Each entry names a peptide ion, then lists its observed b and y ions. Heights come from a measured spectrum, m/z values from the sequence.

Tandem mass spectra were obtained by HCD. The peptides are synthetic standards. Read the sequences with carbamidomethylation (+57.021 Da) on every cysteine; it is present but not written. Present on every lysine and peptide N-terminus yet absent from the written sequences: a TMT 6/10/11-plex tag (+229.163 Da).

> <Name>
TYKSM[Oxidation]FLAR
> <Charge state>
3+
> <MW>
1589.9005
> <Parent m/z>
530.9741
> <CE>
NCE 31
# mass/charge | RelativeIntensity | Annotation
175.119 | 100 | y1
246.156 | 5 | y2
331.218 | 12 | b1
359.240 | 2 | y3
426.273 | 16 | b3^2
469.789 | 10 | b4^2
494.281 | 6 | b2
506.309 | 9 | y4
543.307 | 31 | b5^2
549.321 | 4 | y7^2
616.841 | 45 | b6^2
630.852 | 11 | y8^2
673.383 | 38 | b7^2
708.902 | 45 | b8^2
END

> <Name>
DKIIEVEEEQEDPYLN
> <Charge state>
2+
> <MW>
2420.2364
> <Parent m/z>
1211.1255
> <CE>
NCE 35
# mass/charge | RelativeIntensity | Annotation
246.145 | 4 | y2
345.197 | 17 | b1
506.261 | 15 | y4
702.455 | 10 | b2
707.913 | 29 | b8^2
772.435 | 39 | b9^2
815.539 | 14 | b3
836.464 | 32 | b10^2
900.985 | 19 | b11^2
928.623 | 15 | b4
958.499 | 100 | b12^2
1007.025 | 6 | b13^2
1057.666 | 23 | b5
1088.557 | 3 | b14^2
1156.734 | 18 | b6
1285.777 | 12 | b7
1414.819 | 9 | b8
1543.862 | 9 | b9
1671.921 | 3 | b10
1800.963 | 3 | b11
1915.990 | 7 | b12
END

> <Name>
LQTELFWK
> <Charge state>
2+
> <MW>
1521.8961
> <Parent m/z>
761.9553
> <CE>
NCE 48
# mass/charge | RelativeIntensity | Annotation
343.254 | 100 | b1
376.276 | 61 | y1
471.313 | 65 | b2
562.355 | 34 | y2
572.361 | 32 | b3
701.403 | 74 | b4
709.423 | 14 | y3
814.487 | 19 | b5
822.508 | 4 | y4
951.550 | 2 | y5
961.556 | 4 | b6
1052.598 | 2 | y6
END

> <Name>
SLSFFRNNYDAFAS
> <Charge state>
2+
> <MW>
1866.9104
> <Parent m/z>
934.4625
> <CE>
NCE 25
# mass/charge | RelativeIntensity | Annotation
177.087 | 2 | y2
317.202 | 6 | b1
324.155 | 2 | y3
430.286 | 6 | b2
517.318 | 3 | b3
541.303 | 2 | b7^2
598.325 | 2 | b8^2
664.387 | 4 | b4
679.856 | 5 | b9^2
737.370 | 100 | b10^2
772.888 | 26 | b11^2
811.455 | 2 | b5
846.423 | 62 | b12^2
881.941 | 76 | b13^2
967.556 | 2 | b6
1057.470 | 1 | y9
1204.538 | 1 | y10
1438.639 | 1 | y12
END

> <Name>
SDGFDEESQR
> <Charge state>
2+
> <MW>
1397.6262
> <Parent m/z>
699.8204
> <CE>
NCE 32
# mass/charge | RelativeIntensity | Annotation
303.178 | 6 | y2
317.202 | 14 | b1
390.210 | 44 | y3
432.229 | 75 | b2
489.251 | 7 | b3
519.252 | 28 | y4
636.319 | 15 | b4
648.295 | 93 | y5
751.346 | 100 | b5
763.322 | 6 | y6
880.389 | 40 | b6
910.390 | 4 | y7
967.412 | 70 | y8
1009.431 | 49 | b7
1082.438 | 13 | y9
1096.463 | 17 | b8
1224.522 | 19 | b9
END

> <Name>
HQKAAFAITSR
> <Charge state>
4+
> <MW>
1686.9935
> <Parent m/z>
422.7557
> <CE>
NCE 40
# mass/charge | RelativeIntensity | Annotation
175.119 | 60 | y1
184.118 | 10 | b1^2
238.645 | 2 | y4^2
248.147 | 45 | b2^2
262.151 | 16 | y2
284.853 | 100 | b3^3
308.532 | 70 | b4^3
332.211 | 17 | b5^3
363.199 | 78 | y3
367.229 | 71 | b1
426.776 | 49 | b3^2
462.295 | 64 | b4^2
476.283 | 47 | y4
495.288 | 7 | b2
497.814 | 81 | b5^2
547.320 | 42 | y5
571.348 | 29 | b6^2
597.364 | 2 | y9^2
606.866 | 9 | b7^2
694.388 | 16 | y6
765.425 | 6 | y7
836.462 | 2 | y8
END

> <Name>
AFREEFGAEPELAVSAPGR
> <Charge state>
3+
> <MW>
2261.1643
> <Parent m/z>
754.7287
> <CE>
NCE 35
# mass/charge | RelativeIntensity | Annotation
175.119 | 18 | y1
232.140 | 2 | y2
301.207 | 7 | b1
302.692 | 6 | b3^2
329.193 | 28 | y3
367.213 | 5 | b4^2
400.230 | 15 | y4
431.735 | 19 | b5^2
448.276 | 4 | b2
487.262 | 49 | y5
498.777 | 8 | y10^2
505.269 | 4 | b6^2
533.780 | 17 | b7^2
569.298 | 28 | b8^2
586.331 | 44 | y6
604.377 | 2 | b3
633.819 | 82 | b9^2
657.368 | 62 | y7
682.346 | 19 | b10^2
746.867 | 86 | b11^2
770.452 | 53 | y8
803.409 | 38 | b12^2
838.928 | 34 | b13^2
862.462 | 5 | b5
888.462 | 8 | b14^2
899.495 | 23 | y9
931.978 | 5 | b15^2
967.497 | 4 | b16^2
981.489 | 5 | y18^2
996.547 | 100 | y10
1009.530 | 3 | b6
1044.534 | 7 | b18^2
1066.552 | 9 | b7
1125.590 | 8 | y11
1137.589 | 13 | b8
1196.627 | 5 | y12
1253.648 | 9 | y13
1266.632 | 35 | b9
1400.717 | 9 | y14
1492.727 | 10 | b11
1529.759 | 3 | y15
1605.811 | 1 | b12
1658.802 | 3 | y16
1676.848 | 2 | b13
END

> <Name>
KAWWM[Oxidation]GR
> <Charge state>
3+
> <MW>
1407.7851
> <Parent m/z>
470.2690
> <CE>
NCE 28
# mass/charge | RelativeIntensity | Annotation
175.119 | 44 | y1
232.140 | 15 | y2
294.218 | 76 | b1^2
329.736 | 50 | b2^2
422.776 | 92 | b3^2
515.816 | 100 | b4^2
565.255 | 23 | y4
589.333 | 66 | b5^2
617.844 | 53 | b6^2
751.334 | 11 | y5
822.372 | 18 | y6
END

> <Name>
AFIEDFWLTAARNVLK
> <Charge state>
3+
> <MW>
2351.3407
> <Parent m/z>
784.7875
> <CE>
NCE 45
# mass/charge | RelativeIntensity | Annotation
301.207 | 63 | b1
376.276 | 42 | y1
429.790 | 1 | y5^2
448.276 | 50 | b2
465.308 | 2 | y6^2
489.360 | 30 | y2
500.827 | 3 | y7^2
561.360 | 22 | b3
588.428 | 8 | y3
690.402 | 16 | b4
700.932 | 2 | y10^2
702.471 | 12 | y4
774.467 | 6 | y11^2
805.429 | 100 | b5
858.572 | 1 | y5
896.501 | 1 | y13^2
929.609 | 2 | y6
952.498 | 36 | b6
1000.646 | 3 | y7
1026.578 | 1 | y15^2
1101.694 | 6 | y8
1138.577 | 9 | b7
1214.778 | 6 | y9
1251.661 | 2 | b8
1400.858 | 4 | y10
1547.926 | 3 | y11
END

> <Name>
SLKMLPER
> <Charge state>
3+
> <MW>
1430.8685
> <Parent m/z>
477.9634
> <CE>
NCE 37
# mass/charge | RelativeIntensity | Annotation
175.119 | 100 | y1
304.162 | 2 | y2
317.202 | 11 | b1
394.276 | 35 | b3^2
401.214 | 18 | y3
430.286 | 6 | b2
459.796 | 66 | b4^2
501.802 | 3 | y6^2
514.298 | 7 | y4
516.338 | 56 | b5^2
558.344 | 7 | y7^2
629.386 | 39 | b7^2
645.339 | 7 | y5
918.585 | 2 | b4
END

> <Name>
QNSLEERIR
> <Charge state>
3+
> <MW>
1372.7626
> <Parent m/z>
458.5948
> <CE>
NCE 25
# mass/charge | RelativeIntensity | Annotation
175.119 | 24 | y1
222.656 | 22 | y3^2
287.177 | 100 | y4^2
288.203 | 3 | y2
351.698 | 3 | y5^2
358.229 | 4 | b1
408.240 | 2 | y6^2
451.756 | 3 | y7^2
472.272 | 10 | b2
508.778 | 3 | y8^2
543.791 | 24 | b7^2
559.304 | 23 | b3
573.347 | 3 | y4
600.333 | 19 | b8^2
672.388 | 9 | b4
702.389 | 5 | y5
801.430 | 41 | b5
930.473 | 8 | b6
END

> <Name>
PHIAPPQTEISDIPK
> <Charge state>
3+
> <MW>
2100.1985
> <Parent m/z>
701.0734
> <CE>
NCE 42
# mass/charge | RelativeIntensity | Annotation
232.645 | 5 | b2^2
237.168 | 4 | y2^2
289.187 | 7 | b3^2
324.705 | 22 | b4^2
373.232 | 14 | b5^2
376.276 | 25 | y1
464.282 | 46 | b2
473.328 | 100 | y2
485.787 | 5 | b7^2
536.311 | 1 | b8^2
577.366 | 32 | b3
586.413 | 10 | y3
648.403 | 59 | b4
701.440 | 3 | y4
745.456 | 2 | b5
788.472 | 6 | y5
901.556 | 1 | y6
970.567 | 1 | b7
END

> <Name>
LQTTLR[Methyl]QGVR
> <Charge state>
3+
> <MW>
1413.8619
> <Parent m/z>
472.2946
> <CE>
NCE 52
# mass/charge | RelativeIntensity | Annotation
175.119 | 98 | y1
274.187 | 6 | y2
315.196 | 3 | y5^2
331.209 | 25 | y3
343.254 | 100 | b1
459.267 | 21 | y4
471.313 | 58 | b2
478.808 | 3 | b6^2
572.361 | 17 | b3
629.384 | 6 | y5
673.408 | 8 | b4
786.492 | 3 | b5
END

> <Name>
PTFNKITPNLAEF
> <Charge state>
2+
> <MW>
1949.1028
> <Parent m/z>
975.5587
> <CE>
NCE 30
# mass/charge | RelativeIntensity | Annotation
166.086 | 3 | y1
295.129 | 2 | y2
428.271 | 10 | b2
479.250 | 3 | y4
575.339 | 8 | b3
580.366 | 36 | b6^2
630.889 | 100 | b7^2
689.382 | 8 | b4
690.346 | 30 | y6
736.437 | 83 | b9^2
791.393 | 10 | y7
792.979 | 99 | b10^2
828.498 | 99 | b11^2
893.019 | 97 | b12^2
1046.640 | 14 | b5
1159.724 | 16 | b6
1260.772 | 33 | b7
1375.778 | 4 | y10
END